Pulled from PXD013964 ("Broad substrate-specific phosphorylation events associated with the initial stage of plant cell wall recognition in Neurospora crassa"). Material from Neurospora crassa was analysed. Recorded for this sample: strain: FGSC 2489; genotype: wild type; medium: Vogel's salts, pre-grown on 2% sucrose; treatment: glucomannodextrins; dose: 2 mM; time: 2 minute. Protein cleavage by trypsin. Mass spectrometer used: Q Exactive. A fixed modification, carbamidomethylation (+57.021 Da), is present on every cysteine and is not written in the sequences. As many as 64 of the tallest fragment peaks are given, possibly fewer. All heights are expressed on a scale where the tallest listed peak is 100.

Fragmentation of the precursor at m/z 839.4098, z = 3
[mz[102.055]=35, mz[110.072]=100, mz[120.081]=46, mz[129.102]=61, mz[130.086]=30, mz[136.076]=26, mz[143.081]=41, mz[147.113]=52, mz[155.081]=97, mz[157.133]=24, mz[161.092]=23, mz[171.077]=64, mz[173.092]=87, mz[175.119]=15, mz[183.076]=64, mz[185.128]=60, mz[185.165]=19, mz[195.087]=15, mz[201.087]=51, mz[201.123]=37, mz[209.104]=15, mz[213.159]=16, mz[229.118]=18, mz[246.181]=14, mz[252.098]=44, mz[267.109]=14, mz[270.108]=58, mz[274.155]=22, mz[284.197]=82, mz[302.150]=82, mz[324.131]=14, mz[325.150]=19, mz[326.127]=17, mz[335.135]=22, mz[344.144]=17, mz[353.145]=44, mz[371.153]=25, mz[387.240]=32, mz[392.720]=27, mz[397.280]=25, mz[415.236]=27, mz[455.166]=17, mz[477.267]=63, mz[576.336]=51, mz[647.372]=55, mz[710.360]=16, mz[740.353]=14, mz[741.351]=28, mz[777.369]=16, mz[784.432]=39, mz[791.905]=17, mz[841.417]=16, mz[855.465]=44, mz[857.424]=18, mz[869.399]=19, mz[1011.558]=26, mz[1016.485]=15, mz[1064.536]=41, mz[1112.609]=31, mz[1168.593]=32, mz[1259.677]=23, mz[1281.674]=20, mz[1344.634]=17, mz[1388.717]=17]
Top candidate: EASTPGFIMGHEFTGVAHAVGSSVK
Probability correct: 0.99
Precursor error: -3.6 ppm | Cleavages seen: 15 of 24 | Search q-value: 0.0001 | Precursor neutral mass: 2515.208 Da | Stretches of unproven order: E1-A2, S3-T4, P5-I8, G10-H11, G15-V16, G21-S23
Peak annotations:
* 102.06 = a1
* 110.07 = H immonium
* 120.08 = F immonium
* 129.10 = y1-H2O
* 130.09 = y1-NH3
* 147.11 = y1
* 155.08 = int(PG)
* 173.09 = a2
* 183.08 = b2-H2O
* 195.09 = int(GH)
* 201.09 = b2
* 209.10 = int(AH)
* 246.18 = y2
* 267.11 = int(HE)
* 270.11 = b3-H2O
* 302.15 = int(PGF)
* 324.13 = int(GHE)
* 326.13 = int(MGH)
* 371.15 = b4-H2O
* 392.72 = y8++
* 415.24 = int(PGFI)
* 477.27 = y5
* 576.34 = y6
* 647.37 = y7
* 784.43 = y8
* 791.91 = y16++
* 855.47 = y9
* 857.42 = y17++
* 1011.56 = y11
* 1064.54 = y21++
* 1112.61 = y12
* 1259.68 = y13
* 1388.72 = y14